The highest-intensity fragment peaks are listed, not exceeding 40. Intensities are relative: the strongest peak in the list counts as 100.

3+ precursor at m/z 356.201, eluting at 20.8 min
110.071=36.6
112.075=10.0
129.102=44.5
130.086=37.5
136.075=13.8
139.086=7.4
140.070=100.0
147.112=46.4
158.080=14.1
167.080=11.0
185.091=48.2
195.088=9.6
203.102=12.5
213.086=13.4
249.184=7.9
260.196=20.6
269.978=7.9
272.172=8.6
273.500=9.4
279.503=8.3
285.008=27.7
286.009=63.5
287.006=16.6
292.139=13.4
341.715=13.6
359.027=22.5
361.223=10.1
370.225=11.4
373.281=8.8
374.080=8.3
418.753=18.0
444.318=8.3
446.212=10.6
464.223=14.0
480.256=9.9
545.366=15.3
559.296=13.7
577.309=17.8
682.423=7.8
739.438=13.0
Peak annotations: {"immonium H": 110.07, "y1-H2O": 129.10, "y1-NH3": 130.09, "y1": 147.11, "a2": 203.10, "b2-H2O": 213.09, "y2": 260.20, "y8 3+": 279.50, "int PGH": 292.14, "y6 2+": 341.72, "y7-H2O 2+": 361.22, "y7 2+": 370.23, "y3": 373.28, "y8 2+": 418.75, "y4": 444.32, "int PGHTA": 464.22, "y5": 545.37, "int PGHTAL": 577.31, "y6": 682.42, "y7": 739.44}
Candidate: ETPGHTALLK
ID confidence: 99%
Modified residues: none | Formula: C47H79N13O15 | Calculated monoisotopic mass: 1065.5819 Da | Intensity explained: 47% | Residues whose order the peaks leave open: E1-T2

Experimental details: The digestion used trypsin. Instrument = Q Exactive HF.